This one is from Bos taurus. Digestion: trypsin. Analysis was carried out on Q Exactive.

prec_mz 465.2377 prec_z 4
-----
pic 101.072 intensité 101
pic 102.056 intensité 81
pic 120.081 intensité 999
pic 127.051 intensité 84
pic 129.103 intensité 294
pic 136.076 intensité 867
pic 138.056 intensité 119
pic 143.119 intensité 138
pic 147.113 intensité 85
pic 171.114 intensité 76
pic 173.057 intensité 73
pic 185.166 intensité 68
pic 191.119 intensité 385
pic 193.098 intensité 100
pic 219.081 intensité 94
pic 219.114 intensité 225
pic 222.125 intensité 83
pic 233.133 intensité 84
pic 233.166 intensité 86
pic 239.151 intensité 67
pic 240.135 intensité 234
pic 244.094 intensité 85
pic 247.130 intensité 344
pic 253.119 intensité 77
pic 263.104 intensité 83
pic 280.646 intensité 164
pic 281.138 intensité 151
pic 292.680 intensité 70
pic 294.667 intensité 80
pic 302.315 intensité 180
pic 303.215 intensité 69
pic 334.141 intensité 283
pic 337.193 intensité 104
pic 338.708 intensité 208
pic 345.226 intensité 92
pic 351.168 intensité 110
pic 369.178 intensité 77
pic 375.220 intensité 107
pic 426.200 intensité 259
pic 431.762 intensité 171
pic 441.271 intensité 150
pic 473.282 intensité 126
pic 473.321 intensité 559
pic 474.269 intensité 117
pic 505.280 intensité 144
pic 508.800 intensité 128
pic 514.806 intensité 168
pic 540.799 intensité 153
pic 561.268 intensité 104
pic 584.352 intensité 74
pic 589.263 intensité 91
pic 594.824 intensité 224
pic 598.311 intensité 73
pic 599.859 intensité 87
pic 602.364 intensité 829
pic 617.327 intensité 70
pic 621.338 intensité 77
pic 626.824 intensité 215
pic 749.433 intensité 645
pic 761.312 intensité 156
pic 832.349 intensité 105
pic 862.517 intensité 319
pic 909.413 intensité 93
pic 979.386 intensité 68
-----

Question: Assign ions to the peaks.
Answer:
- a1, 101.072
- E immonium, 102.056
- F immonium, 120.081
- y1-H2O, 129.103
- Y immonium, 136.076
- int(GL-CO), 143.119
- y1, 147.113
- int(GL), 171.114
- int(GD), 173.057
- int(AM[Oxidation]), 219.081
- b2-H2O, 239.151
- b2-NH3, 240.135
- int(GDA), 244.094
- y5-H2O²⁺, 292.680
- y2, 303.215
- int(FEG), 334.141
- y8³⁺, 337.193
- b3-NH3, 369.178
- y6²⁺, 375.220
- b4-NH3, 426.200
- y7²⁺, 431.762
- y8-CH4SO²⁺, 473.282
- y4, 473.321
- y8²⁺, 505.280
- y9-CH4SO²⁺, 508.800
- y9²⁺, 540.799
- y5-H2O, 584.352
- b5-NH3, 589.263
- y11-CH4SO²⁺, 594.824
- y10²⁺, 598.311
- y5, 602.364
- y11²⁺, 626.824
- y6, 749.433
- b7-NH3, 761.312
- b8-NH3, 832.349
- y7, 862.517
- b9-NH3, 979.386

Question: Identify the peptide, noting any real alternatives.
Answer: QKEGYGDAM[Oxidation]LFEGLRK
Conf.: 99%
Alternatives: nothing close